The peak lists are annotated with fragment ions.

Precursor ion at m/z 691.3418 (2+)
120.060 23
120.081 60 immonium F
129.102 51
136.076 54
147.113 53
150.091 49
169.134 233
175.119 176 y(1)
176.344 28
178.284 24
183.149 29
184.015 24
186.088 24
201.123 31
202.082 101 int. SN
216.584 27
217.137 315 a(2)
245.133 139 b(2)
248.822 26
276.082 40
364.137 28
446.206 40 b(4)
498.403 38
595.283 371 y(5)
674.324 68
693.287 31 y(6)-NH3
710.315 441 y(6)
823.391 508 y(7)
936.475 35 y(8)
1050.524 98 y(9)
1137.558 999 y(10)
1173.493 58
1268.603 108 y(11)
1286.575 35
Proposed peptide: IMSNLLN[Deamidated]GTFDR, probability 99%
Chemical formula: C59H96N16O20S
Calculated mass: 1380.6708 Da
Share of listed intensity explained: 78%
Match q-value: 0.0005
Neutral mass: 1380.669 Da

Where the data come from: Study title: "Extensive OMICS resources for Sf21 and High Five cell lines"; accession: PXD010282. The study covers Spodoptera frugiperda and Trichoplusia ni. Conditions of this sample: strain: High Five; material: cells; extract: tryptic peptides, high pH reversed-phase prefractionated; method: MaxQuant Andromeda peak list, HCD FTMS. The digest was prepared with trypsin. Peaks come from MaxQuant's processed lists, in which most multiply charged fragments are given as 1+.